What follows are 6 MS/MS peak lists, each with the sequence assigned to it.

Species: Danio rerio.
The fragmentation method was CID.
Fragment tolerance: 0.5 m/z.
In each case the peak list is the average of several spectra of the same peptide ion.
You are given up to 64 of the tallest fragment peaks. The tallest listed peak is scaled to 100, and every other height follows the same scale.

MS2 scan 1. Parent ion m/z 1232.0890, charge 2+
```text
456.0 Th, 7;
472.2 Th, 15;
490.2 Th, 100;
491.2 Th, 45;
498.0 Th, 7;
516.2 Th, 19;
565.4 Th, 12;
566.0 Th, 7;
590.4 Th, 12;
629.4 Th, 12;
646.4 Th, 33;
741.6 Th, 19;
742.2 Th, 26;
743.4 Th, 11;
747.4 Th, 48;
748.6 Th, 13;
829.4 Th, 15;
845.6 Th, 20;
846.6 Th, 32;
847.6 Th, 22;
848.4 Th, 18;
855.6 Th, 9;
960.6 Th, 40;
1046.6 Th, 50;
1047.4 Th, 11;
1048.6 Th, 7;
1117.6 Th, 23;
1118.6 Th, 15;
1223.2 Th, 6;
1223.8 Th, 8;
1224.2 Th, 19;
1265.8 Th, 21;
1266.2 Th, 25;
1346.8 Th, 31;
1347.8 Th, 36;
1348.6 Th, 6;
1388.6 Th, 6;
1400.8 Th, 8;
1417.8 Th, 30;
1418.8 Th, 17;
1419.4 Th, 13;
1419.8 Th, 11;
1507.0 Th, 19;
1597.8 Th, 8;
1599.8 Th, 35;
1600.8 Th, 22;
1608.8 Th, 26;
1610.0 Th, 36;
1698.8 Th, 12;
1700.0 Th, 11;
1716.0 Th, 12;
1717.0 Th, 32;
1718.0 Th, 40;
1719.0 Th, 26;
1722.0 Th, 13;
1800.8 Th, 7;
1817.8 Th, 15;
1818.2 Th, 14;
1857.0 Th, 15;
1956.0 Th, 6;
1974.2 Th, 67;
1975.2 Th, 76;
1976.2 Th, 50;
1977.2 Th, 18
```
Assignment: Q(-17.03)AADM(+15.99)ILLDDNFASIVTGVEEGR, 90%
Modifications: cyclisation to pyroglutamate on Q1 and oxidation on M5; Chemical formula: C105H167N27O39S; Monoisotopic mass: 2462.1635 Da; Matched intensity: 65%
Peaks accounted for:
```text
456.0 Th, 7 = unassigned;
472.2 Th, 15 = y4-H2O+;
490.2 Th, 100 = y4+;
491.2 Th, 45 = y4+ M+1;
498.0 Th, 7 = b5-H2O+;
516.2 Th, 19 = b5+;
565.4 Th, 12 = unassigned;
566.0 Th, 7 = unassigned;
590.4 Th, 12 = unassigned;
629.4 Th, 12 = b6+;
646.4 Th, 33 = y6+;
741.6 Th, 19 = unassigned;
742.2 Th, 26 = b7+;
743.4 Th, 11 = unassigned;
747.4 Th, 48 = y7+;
748.6 Th, 13 = y7+ M+1;
829.4 Th, 15 = y8-NH3+;
845.6 Th, 20 = unassigned;
846.6 Th, 32 = y8+;
847.6 Th, 22 = y8+ M+1;
848.4 Th, 18 = unassigned;
855.6 Th, 9 = b8+;
960.6 Th, 40 = unassigned;
1046.6 Th, 50 = y10+;
1047.4 Th, 11 = y10+ M+1;
1048.6 Th, 7 = unassigned;
1117.6 Th, 23 = y11+;
1118.6 Th, 15 = y11+ M+1;
1223.2 Th, 6 = parent-H2O++;
1223.8 Th, 8 = unassigned;
1224.2 Th, 19 = unassigned;
1265.8 Th, 21 = unassigned;
1266.2 Th, 25 = unassigned;
1346.8 Th, 31 = b12+;
1347.8 Th, 36 = unassigned;
1348.6 Th, 6 = unassigned;
1388.6 Th, 6 = unassigned;
1400.8 Th, 8 = b13-NH3+;
1417.8 Th, 30 = b13+;
1418.8 Th, 17 = b13+ M+1;
1419.4 Th, 13 = unassigned;
1419.8 Th, 11 = unassigned;
1507.0 Th, 19 = unassigned;
1597.8 Th, 8 = unassigned;
1599.8 Th, 35 = b15-H2O+;
1600.8 Th, 22 = unassigned;
1608.8 Th, 26 = y15+;
1610.0 Th, 36 = unassigned;
1698.8 Th, 12 = b16-H2O+;
1700.0 Th, 11 = b16-H2O+ M+1;
1716.0 Th, 12 = unassigned;
1717.0 Th, 32 = b16+;
1718.0 Th, 40 = b16+ M+1;
1719.0 Th, 26 = unassigned;
1722.0 Th, 13 = y16+;
1800.8 Th, 7 = b17-NH3+;
1817.8 Th, 15 = b17+;
1818.2 Th, 14 = unassigned;
1857.0 Th, 15 = b18-H2O+;
1956.0 Th, 6 = b19-H2O+;
1974.2 Th, 67 = b19+;
1975.2 Th, 76 = b19+ M+1;
1976.2 Th, 50 = unassigned;
1977.2 Th, 18 = unassigned
```

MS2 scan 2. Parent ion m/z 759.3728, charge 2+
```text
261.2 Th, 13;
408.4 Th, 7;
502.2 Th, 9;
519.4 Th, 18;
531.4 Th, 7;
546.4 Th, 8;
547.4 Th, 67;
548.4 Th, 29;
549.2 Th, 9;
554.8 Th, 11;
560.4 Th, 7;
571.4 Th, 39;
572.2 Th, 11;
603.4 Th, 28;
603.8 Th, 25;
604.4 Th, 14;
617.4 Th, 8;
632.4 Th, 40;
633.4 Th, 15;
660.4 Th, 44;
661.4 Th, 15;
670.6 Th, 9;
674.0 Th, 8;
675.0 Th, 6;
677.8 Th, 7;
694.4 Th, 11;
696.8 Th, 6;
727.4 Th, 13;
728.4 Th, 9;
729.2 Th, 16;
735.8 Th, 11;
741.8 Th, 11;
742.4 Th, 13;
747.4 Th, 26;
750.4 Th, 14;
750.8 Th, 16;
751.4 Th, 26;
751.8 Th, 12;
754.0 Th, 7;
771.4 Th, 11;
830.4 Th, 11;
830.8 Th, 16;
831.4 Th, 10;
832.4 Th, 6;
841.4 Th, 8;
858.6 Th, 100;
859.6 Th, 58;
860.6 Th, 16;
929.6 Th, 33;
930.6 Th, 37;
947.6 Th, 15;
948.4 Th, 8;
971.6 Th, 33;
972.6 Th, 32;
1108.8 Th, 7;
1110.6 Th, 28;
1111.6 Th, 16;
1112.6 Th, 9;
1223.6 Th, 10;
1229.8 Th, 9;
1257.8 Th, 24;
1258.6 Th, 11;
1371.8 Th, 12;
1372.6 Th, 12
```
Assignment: Q(-17.03)SNPHISTVYFNK, 99%
Modifications: cyclisation to pyroglutamate on Q1; Chemical formula: C69H100N18O21; Monoisotopic mass: 1516.7310 Da; Matched intensity: 57%
Peaks accounted for:
```text
261.2 Th, 13 = y2+;
408.4 Th, 7 = y3+;
502.2 Th, 9 = unassigned;
519.4 Th, 18 = a5+;
531.4 Th, 7 = unassigned;
546.4 Th, 8 = unassigned;
547.4 Th, 67 = b5+;
548.4 Th, 29 = b5+ M+1;
549.2 Th, 9 = unassigned;
554.8 Th, 11 = y9++;
560.4 Th, 7 = unassigned;
571.4 Th, 39 = y4+;
572.2 Th, 11 = unassigned;
603.4 Th, 28 = y10++;
603.8 Th, 25 = unassigned;
604.4 Th, 14 = unassigned;
617.4 Th, 8 = unassigned;
632.4 Th, 40 = unassigned;
633.4 Th, 15 = unassigned;
660.4 Th, 44 = b6+;
661.4 Th, 15 = b6+ M+1;
670.6 Th, 9 = unassigned;
674.0 Th, 8 = unassigned;
675.0 Th, 6 = unassigned;
677.8 Th, 7 = unassigned;
694.4 Th, 11 = unassigned;
696.8 Th, 6 = unassigned;
727.4 Th, 13 = unassigned;
728.4 Th, 9 = unassigned;
729.2 Th, 16 = unassigned;
735.8 Th, 11 = unassigned;
741.8 Th, 11 = unassigned;
742.4 Th, 13 = unassigned;
747.4 Th, 26 = b7+;
750.4 Th, 14 = parent-H2O++;
750.8 Th, 16 = unassigned;
751.4 Th, 26 = unassigned;
751.8 Th, 12 = unassigned;
754.0 Th, 7 = unassigned;
771.4 Th, 11 = y6+;
830.4 Th, 11 = b8-H2O+;
830.8 Th, 16 = unassigned;
831.4 Th, 10 = unassigned;
832.4 Th, 6 = unassigned;
841.4 Th, 8 = unassigned;
858.6 Th, 100 = y7+;
859.6 Th, 58 = y7+ M+1;
860.6 Th, 16 = unassigned;
929.6 Th, 33 = b9-H2O+;
930.6 Th, 37 = unassigned;
947.6 Th, 15 = b9+;
948.4 Th, 8 = b9+ M+1;
971.6 Th, 33 = y8+;
972.6 Th, 32 = unassigned;
1108.8 Th, 7 = y9+;
1110.6 Th, 28 = b10+;
1111.6 Th, 16 = b10+ M+1;
1112.6 Th, 9 = unassigned;
1223.6 Th, 10 = unassigned;
1229.8 Th, 9 = unassigned;
1257.8 Th, 24 = b11+;
1258.6 Th, 11 = unassigned;
1371.8 Th, 12 = b12+;
1372.6 Th, 12 = unassigned
```

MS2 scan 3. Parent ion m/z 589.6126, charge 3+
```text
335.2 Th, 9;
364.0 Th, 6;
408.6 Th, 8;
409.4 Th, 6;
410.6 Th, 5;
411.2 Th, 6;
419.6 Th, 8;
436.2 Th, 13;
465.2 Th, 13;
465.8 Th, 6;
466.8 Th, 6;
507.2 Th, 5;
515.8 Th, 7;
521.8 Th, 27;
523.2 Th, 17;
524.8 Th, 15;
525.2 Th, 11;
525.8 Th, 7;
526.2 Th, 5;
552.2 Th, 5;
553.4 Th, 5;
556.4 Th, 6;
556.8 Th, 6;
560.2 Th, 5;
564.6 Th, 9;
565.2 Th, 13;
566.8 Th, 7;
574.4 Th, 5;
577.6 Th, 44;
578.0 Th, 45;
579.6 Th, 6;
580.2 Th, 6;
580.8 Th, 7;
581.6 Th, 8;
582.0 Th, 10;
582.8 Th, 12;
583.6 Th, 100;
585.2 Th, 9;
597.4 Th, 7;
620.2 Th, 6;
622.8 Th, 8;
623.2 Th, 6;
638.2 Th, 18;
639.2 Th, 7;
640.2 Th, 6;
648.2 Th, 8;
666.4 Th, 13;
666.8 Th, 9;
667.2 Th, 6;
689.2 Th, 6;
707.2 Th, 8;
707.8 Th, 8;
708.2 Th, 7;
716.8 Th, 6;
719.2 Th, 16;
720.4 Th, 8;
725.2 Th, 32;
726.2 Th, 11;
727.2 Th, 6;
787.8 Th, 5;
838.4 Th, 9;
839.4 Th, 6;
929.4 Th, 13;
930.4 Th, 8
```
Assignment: LM(+15.99)C(+57.02)LNAPILSDSTC(+57.02)R, 99%
Modifications: oxidation on M2, carbamidomethylation on C3 and carbamidomethylation on C14; Chemical formula: C71H123N21O25S3; Monoisotopic mass: 1765.8161 Da; Matched intensity: 52%
Peaks accounted for:
```text
335.2 Th, 9 = y2+;
364.0 Th, 6 = unassigned;
408.6 Th, 8 = b7++;
409.4 Th, 6 = unassigned;
410.6 Th, 5 = unassigned;
411.2 Th, 6 = unassigned;
419.6 Th, 8 = y7++;
436.2 Th, 13 = y3+;
465.2 Th, 13 = b8++;
465.8 Th, 6 = unassigned;
466.8 Th, 6 = unassigned;
507.2 Th, 5 = unassigned;
515.8 Th, 7 = unassigned;
521.8 Th, 27 = b9++;
523.2 Th, 17 = y4+;
524.8 Th, 15 = y9++;
525.2 Th, 11 = unassigned;
525.8 Th, 7 = unassigned;
526.2 Th, 5 = unassigned;
552.2 Th, 5 = unassigned;
553.4 Th, 5 = unassigned;
556.4 Th, 6 = unassigned;
556.8 Th, 6 = unassigned;
560.2 Th, 5 = y10++;
564.6 Th, 9 = unassigned;
565.2 Th, 13 = b10++;
566.8 Th, 7 = unassigned;
574.4 Th, 5 = unassigned;
577.6 Th, 44 = unassigned;
578.0 Th, 45 = unassigned;
579.6 Th, 6 = unassigned;
580.2 Th, 6 = unassigned;
580.8 Th, 7 = unassigned;
581.6 Th, 8 = unassigned;
582.0 Th, 10 = unassigned;
582.8 Th, 12 = unassigned;
583.6 Th, 100 = parent-H2O+++;
585.2 Th, 9 = unassigned;
597.4 Th, 7 = unassigned;
620.2 Th, 6 = unassigned;
622.8 Th, 8 = b11++;
623.2 Th, 6 = unassigned;
638.2 Th, 18 = y5+;
639.2 Th, 7 = y5+ M+1;
640.2 Th, 6 = unassigned;
648.2 Th, 8 = b5+;
666.4 Th, 13 = b12++;
666.8 Th, 9 = unassigned;
667.2 Th, 6 = unassigned;
689.2 Th, 6 = unassigned;
707.2 Th, 8 = y6-H2O+;
707.8 Th, 8 = unassigned;
708.2 Th, 7 = unassigned;
716.8 Th, 6 = b13++;
719.2 Th, 16 = b6+;
720.4 Th, 8 = unassigned;
725.2 Th, 32 = y6+;
726.2 Th, 11 = y6+ M+1;
727.2 Th, 6 = unassigned;
787.8 Th, 5 = unassigned;
838.4 Th, 9 = y7+;
839.4 Th, 6 = unassigned;
929.4 Th, 13 = b8+;
930.4 Th, 8 = b8+ M+1
```

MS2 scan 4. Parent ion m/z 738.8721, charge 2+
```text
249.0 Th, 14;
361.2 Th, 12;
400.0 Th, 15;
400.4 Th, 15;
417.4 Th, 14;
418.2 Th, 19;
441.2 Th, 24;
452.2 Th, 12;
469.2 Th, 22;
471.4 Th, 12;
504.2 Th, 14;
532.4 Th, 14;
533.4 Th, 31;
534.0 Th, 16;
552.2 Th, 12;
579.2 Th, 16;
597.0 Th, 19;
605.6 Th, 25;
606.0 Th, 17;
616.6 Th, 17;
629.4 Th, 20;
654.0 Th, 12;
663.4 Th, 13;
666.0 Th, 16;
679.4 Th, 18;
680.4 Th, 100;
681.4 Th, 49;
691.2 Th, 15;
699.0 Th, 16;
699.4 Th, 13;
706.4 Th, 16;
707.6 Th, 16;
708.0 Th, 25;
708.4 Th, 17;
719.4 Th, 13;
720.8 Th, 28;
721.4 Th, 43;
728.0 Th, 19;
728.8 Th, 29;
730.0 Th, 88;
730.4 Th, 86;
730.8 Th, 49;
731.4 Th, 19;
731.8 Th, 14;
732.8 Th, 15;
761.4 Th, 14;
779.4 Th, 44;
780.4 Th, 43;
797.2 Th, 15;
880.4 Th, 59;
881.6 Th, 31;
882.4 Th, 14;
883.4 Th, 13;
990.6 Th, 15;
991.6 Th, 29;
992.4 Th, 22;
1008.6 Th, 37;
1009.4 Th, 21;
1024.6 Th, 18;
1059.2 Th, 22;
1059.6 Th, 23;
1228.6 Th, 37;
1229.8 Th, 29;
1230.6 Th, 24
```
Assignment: FTGYQTVFDGTLK, 99%
Modifications: none; Chemical formula: C69H101N15O21; Monoisotopic mass: 1475.7296 Da; Matched intensity: 39%
Peaks accounted for:
```text
249.0 Th, 14 = b2+;
361.2 Th, 12 = y3+;
400.0 Th, 15 = unassigned;
400.4 Th, 15 = unassigned;
417.4 Th, 14 = unassigned;
418.2 Th, 19 = y4+;
441.2 Th, 24 = unassigned;
452.2 Th, 12 = unassigned;
469.2 Th, 22 = b4+;
471.4 Th, 12 = unassigned;
504.2 Th, 14 = unassigned;
532.4 Th, 14 = unassigned;
533.4 Th, 31 = y5+;
534.0 Th, 16 = unassigned;
552.2 Th, 12 = unassigned;
579.2 Th, 16 = b5-H2O+;
597.0 Th, 19 = unassigned;
605.6 Th, 25 = unassigned;
606.0 Th, 17 = unassigned;
616.6 Th, 17 = unassigned;
629.4 Th, 20 = unassigned;
654.0 Th, 12 = unassigned;
663.4 Th, 13 = unassigned;
666.0 Th, 16 = unassigned;
679.4 Th, 18 = unassigned;
680.4 Th, 100 = y6+;
681.4 Th, 49 = y6+ M+1;
691.2 Th, 15 = unassigned;
699.0 Th, 16 = unassigned;
699.4 Th, 13 = unassigned;
706.4 Th, 16 = unassigned;
707.6 Th, 16 = unassigned;
708.0 Th, 25 = unassigned;
708.4 Th, 17 = unassigned;
719.4 Th, 13 = unassigned;
720.8 Th, 28 = unassigned;
721.4 Th, 43 = unassigned;
728.0 Th, 19 = unassigned;
728.8 Th, 29 = unassigned;
730.0 Th, 88 = parent-H2O++;
730.4 Th, 86 = unassigned;
730.8 Th, 49 = unassigned;
731.4 Th, 19 = unassigned;
731.8 Th, 14 = unassigned;
732.8 Th, 15 = unassigned;
761.4 Th, 14 = y7-H2O+;
779.4 Th, 44 = y7+;
780.4 Th, 43 = unassigned;
797.2 Th, 15 = b7+;
880.4 Th, 59 = y8+;
881.6 Th, 31 = y8+ M+1;
882.4 Th, 14 = unassigned;
883.4 Th, 13 = unassigned;
990.6 Th, 15 = unassigned;
991.6 Th, 29 = unassigned;
992.4 Th, 22 = unassigned;
1008.6 Th, 37 = y9+;
1009.4 Th, 21 = y9+ M+1;
1024.6 Th, 18 = unassigned;
1059.2 Th, 22 = unassigned;
1059.6 Th, 23 = b9+;
1228.6 Th, 37 = y11+;
1229.8 Th, 29 = unassigned;
1230.6 Th, 24 = unassigned
```

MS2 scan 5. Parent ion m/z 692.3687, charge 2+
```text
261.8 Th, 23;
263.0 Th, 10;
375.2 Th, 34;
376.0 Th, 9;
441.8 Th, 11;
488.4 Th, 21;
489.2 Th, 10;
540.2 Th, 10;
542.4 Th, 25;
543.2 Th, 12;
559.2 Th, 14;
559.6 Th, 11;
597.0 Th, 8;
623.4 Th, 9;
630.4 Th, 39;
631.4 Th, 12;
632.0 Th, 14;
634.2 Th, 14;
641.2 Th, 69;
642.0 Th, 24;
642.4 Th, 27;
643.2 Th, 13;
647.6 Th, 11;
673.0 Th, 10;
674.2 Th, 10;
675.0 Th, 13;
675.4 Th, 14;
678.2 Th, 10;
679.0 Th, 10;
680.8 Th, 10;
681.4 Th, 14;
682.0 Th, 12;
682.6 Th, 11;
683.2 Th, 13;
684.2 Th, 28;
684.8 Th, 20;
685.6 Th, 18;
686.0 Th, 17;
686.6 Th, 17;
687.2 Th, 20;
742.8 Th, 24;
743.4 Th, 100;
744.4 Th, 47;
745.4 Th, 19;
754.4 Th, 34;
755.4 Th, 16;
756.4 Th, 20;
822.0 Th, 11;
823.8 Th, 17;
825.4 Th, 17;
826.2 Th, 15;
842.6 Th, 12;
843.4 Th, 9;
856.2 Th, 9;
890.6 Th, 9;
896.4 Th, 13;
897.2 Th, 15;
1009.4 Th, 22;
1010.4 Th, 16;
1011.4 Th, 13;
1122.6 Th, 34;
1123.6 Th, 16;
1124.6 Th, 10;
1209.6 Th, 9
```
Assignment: Q(-17.03)M(+15.99)DPAVIAAIISR, 99%
Modifications: cyclisation to pyroglutamate on Q1 and oxidation on M2; Chemical formula: C60H102N16O19S; Monoisotopic mass: 1382.7228 Da; Matched intensity: 47%
Peaks accounted for:
```text
261.8 Th, 23 = unassigned;
263.0 Th, 10 = unassigned;
375.2 Th, 34 = y3+;
376.0 Th, 9 = unassigned;
441.8 Th, 11 = unassigned;
488.4 Th, 21 = y4+;
489.2 Th, 10 = unassigned;
540.2 Th, 10 = unassigned;
542.4 Th, 25 = y5-NH3+ or b5+;
543.2 Th, 12 = unassigned;
559.2 Th, 14 = y5+;
559.6 Th, 11 = unassigned;
597.0 Th, 8 = unassigned;
623.4 Th, 9 = unassigned;
630.4 Th, 39 = y6+;
631.4 Th, 12 = y6+ M+1;
632.0 Th, 14 = unassigned;
634.2 Th, 14 = unassigned;
641.2 Th, 69 = b6+;
642.0 Th, 24 = unassigned;
642.4 Th, 27 = unassigned;
643.2 Th, 13 = unassigned;
647.6 Th, 11 = unassigned;
673.0 Th, 10 = unassigned;
674.2 Th, 10 = unassigned;
675.0 Th, 13 = unassigned;
675.4 Th, 14 = unassigned;
678.2 Th, 10 = unassigned;
679.0 Th, 10 = unassigned;
680.8 Th, 10 = unassigned;
681.4 Th, 14 = unassigned;
682.0 Th, 12 = unassigned;
682.6 Th, 11 = unassigned;
683.2 Th, 13 = unassigned;
684.2 Th, 28 = unassigned;
684.8 Th, 20 = unassigned;
685.6 Th, 18 = unassigned;
686.0 Th, 17 = unassigned;
686.6 Th, 17 = unassigned;
687.2 Th, 20 = unassigned;
742.8 Th, 24 = unassigned;
743.4 Th, 100 = y7+;
744.4 Th, 47 = y7+ M+1;
745.4 Th, 19 = unassigned;
754.4 Th, 34 = b7+;
755.4 Th, 16 = b7+ M+1;
756.4 Th, 20 = unassigned;
822.0 Th, 11 = unassigned;
823.8 Th, 17 = unassigned;
825.4 Th, 17 = b8+;
826.2 Th, 15 = unassigned;
842.6 Th, 12 = y8+;
843.4 Th, 9 = unassigned;
856.2 Th, 9 = unassigned;
890.6 Th, 9 = unassigned;
896.4 Th, 13 = b9+;
897.2 Th, 15 = unassigned;
1009.4 Th, 22 = b10+;
1010.4 Th, 16 = b10+ M+1;
1011.4 Th, 13 = unassigned;
1122.6 Th, 34 = b11+;
1123.6 Th, 16 = b11+ M+1;
1124.6 Th, 10 = unassigned;
1209.6 Th, 9 = b12+
```

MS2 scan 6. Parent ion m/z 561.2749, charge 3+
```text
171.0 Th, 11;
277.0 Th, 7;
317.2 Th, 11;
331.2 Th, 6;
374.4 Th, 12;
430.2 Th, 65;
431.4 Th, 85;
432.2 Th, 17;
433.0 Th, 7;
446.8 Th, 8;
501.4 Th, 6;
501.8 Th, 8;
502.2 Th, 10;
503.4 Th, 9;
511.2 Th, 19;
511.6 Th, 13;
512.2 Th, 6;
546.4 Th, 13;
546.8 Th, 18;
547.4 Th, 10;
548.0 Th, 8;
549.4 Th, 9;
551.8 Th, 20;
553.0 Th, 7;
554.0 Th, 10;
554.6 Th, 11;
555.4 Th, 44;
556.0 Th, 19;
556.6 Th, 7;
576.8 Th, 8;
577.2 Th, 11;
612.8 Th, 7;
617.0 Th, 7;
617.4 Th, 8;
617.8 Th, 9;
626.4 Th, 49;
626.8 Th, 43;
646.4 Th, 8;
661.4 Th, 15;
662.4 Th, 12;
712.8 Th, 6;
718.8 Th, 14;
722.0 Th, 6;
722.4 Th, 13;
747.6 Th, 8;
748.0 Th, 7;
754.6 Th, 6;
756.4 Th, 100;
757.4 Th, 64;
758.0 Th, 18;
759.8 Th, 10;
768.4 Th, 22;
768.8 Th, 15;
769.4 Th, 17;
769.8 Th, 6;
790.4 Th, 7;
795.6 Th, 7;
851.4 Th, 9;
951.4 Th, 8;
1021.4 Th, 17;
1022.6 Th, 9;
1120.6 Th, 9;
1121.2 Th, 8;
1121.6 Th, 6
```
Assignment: AVSDKDFEEVMGQVK, 99%
Modifications: none; Chemical formula: C72H116N18O26S; Monoisotopic mass: 1680.8029 Da; Matched intensity: 47%; From protein: Rhodopsin kinase grk7a (grk7a, Q49HM9)
Peaks accounted for:
```text
171.0 Th, 11 = b2+;
277.0 Th, 7 = unassigned;
317.2 Th, 11 = unassigned;
331.2 Th, 6 = y6++;
374.4 Th, 12 = y3+;
430.2 Th, 65 = unassigned;
431.4 Th, 85 = y4+;
432.2 Th, 17 = y4+ M+1;
433.0 Th, 7 = unassigned;
446.8 Th, 8 = b8++;
501.4 Th, 6 = b5+;
501.8 Th, 8 = unassigned;
502.2 Th, 10 = unassigned;
503.4 Th, 9 = unassigned;
511.2 Th, 19 = b9++;
511.6 Th, 13 = unassigned;
512.2 Th, 6 = unassigned;
546.4 Th, 13 = unassigned;
546.8 Th, 18 = unassigned;
547.4 Th, 10 = unassigned;
548.0 Th, 8 = unassigned;
549.4 Th, 9 = unassigned;
551.8 Th, 20 = b10-H2O++;
553.0 Th, 7 = unassigned;
554.0 Th, 10 = unassigned;
554.6 Th, 11 = unassigned;
555.4 Th, 44 = parent-H2O+++;
556.0 Th, 19 = unassigned;
556.6 Th, 7 = unassigned;
576.8 Th, 8 = unassigned;
577.2 Th, 11 = unassigned;
612.8 Th, 7 = unassigned;
617.0 Th, 7 = unassigned;
617.4 Th, 8 = b11-H2O++;
617.8 Th, 9 = unassigned;
626.4 Th, 49 = b11++;
626.8 Th, 43 = unassigned;
646.4 Th, 8 = unassigned;
661.4 Th, 15 = y6+;
662.4 Th, 12 = unassigned;
712.8 Th, 6 = y12++;
718.8 Th, 14 = b13++;
722.0 Th, 6 = unassigned;
722.4 Th, 13 = unassigned;
747.6 Th, 8 = y13-H2O++;
748.0 Th, 7 = unassigned;
754.6 Th, 6 = unassigned;
756.4 Th, 100 = y13++;
757.4 Th, 64 = unassigned;
758.0 Th, 18 = unassigned;
759.8 Th, 10 = unassigned;
768.4 Th, 22 = b14++;
768.8 Th, 15 = unassigned;
769.4 Th, 17 = unassigned;
769.8 Th, 6 = unassigned;
790.4 Th, 7 = y7+;
795.6 Th, 7 = unassigned;
851.4 Th, 9 = unassigned;
951.4 Th, 8 = unassigned;
1021.4 Th, 17 = b9+;
1022.6 Th, 9 = b9+ M+1;
1120.6 Th, 9 = b10+;
1121.2 Th, 8 = unassigned;
1121.6 Th, 6 = unassigned
```